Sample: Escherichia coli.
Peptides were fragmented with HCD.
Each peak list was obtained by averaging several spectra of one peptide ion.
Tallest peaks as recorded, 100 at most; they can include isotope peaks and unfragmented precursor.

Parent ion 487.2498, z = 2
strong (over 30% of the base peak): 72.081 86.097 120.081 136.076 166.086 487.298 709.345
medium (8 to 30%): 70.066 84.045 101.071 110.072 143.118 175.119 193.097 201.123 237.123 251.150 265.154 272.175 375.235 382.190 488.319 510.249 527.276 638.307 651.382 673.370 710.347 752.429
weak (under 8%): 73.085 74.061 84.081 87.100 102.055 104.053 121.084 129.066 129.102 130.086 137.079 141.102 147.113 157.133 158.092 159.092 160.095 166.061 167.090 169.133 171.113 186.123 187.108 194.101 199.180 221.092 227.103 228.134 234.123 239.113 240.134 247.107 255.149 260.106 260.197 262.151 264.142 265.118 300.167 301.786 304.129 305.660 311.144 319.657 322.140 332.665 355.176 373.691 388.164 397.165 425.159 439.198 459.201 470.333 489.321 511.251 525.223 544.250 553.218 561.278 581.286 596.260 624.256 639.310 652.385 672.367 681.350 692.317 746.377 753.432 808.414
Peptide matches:
- LHMQQAVF - 99%
Modifications: none; Molecular formula: C44H68N12O11S; Theoretical neutral mass: 972.4851 Da; Intensity explained: 54%; Protein: Nicotinate phosphoribosyltransferase (pncB, P18133); Protein's organism: Escherichia coli; Residues whose order the peaks leave open: L1-H2
Assigned peaks: V immonium 72.081 | V immonium 13C 73.085 | Q-NH3 immonium 84.045 | L/I immonium 86.097 | L/I immonium 13C 87.100 | Q immonium 101.071 | M immonium 104.053 | H immonium 110.072 | F immonium 120.081 | F immonium 13C 121.084 | AV-CO internal 143.118 | y1 166.086 | y1 13C 167.090 | AV internal 171.113 | b2 251.150 | MQ internal 260.106 | y2 265.154 | b5-NH3(2+) 311.144 | b5(2+) 319.657 | b6(2+) 355.176 | b3 382.190 | MQQ internal 388.164 | HMQ internal 397.165 | MQQA internal 459.201 | b4 510.249 | b4 13C 511.251 | HMQQ internal 525.223 | b5 638.307 | b5 13C 639.310 | a6 681.350 | b6-NH3 692.317 | b6 709.345 | b6 13C 710.347 | b7 808.414